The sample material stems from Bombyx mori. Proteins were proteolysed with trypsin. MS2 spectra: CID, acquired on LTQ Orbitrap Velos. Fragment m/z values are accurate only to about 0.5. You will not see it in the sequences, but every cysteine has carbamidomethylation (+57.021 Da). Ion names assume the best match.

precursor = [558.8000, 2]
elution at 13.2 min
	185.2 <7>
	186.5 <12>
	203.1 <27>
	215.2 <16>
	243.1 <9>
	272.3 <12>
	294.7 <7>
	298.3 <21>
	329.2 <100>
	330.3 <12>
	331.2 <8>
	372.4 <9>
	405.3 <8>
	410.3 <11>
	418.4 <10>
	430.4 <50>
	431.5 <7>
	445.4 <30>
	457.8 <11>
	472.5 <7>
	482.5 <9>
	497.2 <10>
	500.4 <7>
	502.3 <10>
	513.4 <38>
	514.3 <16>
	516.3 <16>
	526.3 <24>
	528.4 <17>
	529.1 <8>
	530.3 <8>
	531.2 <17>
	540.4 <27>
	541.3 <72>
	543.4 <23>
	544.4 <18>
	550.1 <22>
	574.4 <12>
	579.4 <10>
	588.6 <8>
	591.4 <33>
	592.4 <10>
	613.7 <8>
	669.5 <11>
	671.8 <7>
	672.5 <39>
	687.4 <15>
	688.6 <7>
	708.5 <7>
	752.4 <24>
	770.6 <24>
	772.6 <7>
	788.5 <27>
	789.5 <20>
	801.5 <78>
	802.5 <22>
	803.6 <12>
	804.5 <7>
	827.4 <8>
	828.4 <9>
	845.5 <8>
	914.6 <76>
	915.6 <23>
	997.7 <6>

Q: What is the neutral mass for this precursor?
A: 1115.585 Da, where the mass equals 2 times (m/z − 1.00728).

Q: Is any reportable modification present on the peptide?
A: None to report.

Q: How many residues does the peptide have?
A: Residues: 10.

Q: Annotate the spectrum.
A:
ion	m/z
y2 +PR	272.3
y3 +G	329.2
y4 +T	430.4
y5 +L	543.4
y6 +E	672.5
y7 +E	801.5
y8 +L	914.6
y8^2	457.8
b2 +TT	203.1
b4 +LE	445.4
b5 +E	574.4
b6 +L	687.4
b7 +T	788.5
b8 +G	845.5
y9-H2O	997.7
b2-H2O	185.2
b3-H2O	298.3
b6-H2O	669.5
b8-H2O	827.4
parent-H2O^2	550.1
y4 13C	431.5
b6 13C	688.6
y7 13C	802.5
y8 13C	915.6

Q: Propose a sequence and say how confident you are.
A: TTLEELTGPR
Estimated probability: 99%

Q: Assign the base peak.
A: The peak at m/z 329.2 is y3: the last 3 residues (GPR), charge 1+.

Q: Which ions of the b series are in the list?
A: b2, b4, b5, b6, b7 and b8.